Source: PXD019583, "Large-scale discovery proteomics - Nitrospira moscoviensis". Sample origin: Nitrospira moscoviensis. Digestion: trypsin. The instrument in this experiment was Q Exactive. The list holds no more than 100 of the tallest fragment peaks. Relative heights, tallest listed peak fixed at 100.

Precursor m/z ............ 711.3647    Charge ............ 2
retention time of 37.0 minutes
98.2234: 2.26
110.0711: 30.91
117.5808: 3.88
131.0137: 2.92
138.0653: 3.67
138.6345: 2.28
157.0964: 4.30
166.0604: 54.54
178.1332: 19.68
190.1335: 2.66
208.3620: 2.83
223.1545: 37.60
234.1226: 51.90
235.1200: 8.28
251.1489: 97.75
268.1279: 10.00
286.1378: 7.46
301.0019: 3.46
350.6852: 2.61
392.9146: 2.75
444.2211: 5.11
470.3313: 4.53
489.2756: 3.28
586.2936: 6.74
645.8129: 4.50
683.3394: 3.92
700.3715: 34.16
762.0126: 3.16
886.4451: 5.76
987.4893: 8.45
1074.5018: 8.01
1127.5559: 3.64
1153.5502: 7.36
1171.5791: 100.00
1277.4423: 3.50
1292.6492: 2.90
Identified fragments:
489.28: y5
700.37: y7 +PN
350.69: y7++
886.45: y8 +W
987.49: y9 +T
1171.58: y11 +PS
586.29: y11++
251.15: b2 +LH
683.34: y7-NH3
645.81: y12-H2O++
223.15: a2
235.12: int(HP)
268.13: int(PST-H2O)
286.14: int(PST)
110.07: immonium H
ID: LHPSTWPNSGIGR
Conf.: 90%
Calculated monoisotopic mass: 1420.7211 Da; Precursor error: -4.4 ppm; Explained intensity: 65%; Organism: Nitrospira moscoviensis; Precursor neutral mass: 1420.715 Da